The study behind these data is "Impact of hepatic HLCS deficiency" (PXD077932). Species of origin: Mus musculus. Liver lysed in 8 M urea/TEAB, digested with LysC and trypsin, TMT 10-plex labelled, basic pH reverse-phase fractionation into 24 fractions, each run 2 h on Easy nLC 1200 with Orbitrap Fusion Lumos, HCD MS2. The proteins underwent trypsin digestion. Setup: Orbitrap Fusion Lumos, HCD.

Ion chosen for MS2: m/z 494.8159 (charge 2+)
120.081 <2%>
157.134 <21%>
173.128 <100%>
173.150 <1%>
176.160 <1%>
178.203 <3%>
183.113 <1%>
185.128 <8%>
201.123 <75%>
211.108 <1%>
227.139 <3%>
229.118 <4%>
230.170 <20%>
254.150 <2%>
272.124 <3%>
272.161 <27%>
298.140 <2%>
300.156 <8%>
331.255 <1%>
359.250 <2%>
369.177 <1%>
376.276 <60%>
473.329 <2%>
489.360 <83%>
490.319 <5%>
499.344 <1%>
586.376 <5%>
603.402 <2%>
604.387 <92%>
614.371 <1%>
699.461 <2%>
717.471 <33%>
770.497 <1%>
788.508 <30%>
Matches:
* SLALDLK(+229.16) (very strong)
Modified residues: a TMT 6/10/11-plex tag on K7
Matched intensity: 95%
Observed mass: 987.617 Da
Order not shown by the fragments: S1-L2
Fragment matches: 157.134 int(LA-CO), 173.128 a2, 183.113 b2-H2O, 185.128 int(LA), 201.123 b2, 229.118 int(LD), 230.170 whole tag, 254.150 b3-H2O, 272.161 b3, 300.156 int(ALD), 359.250 y1-NH3, 376.276 y1, 489.360 y2, 586.376 y3-H2O, 604.387 y3, 699.461 y4-H2O, 717.471 y4, 770.497 y5-H2O, 788.508 y5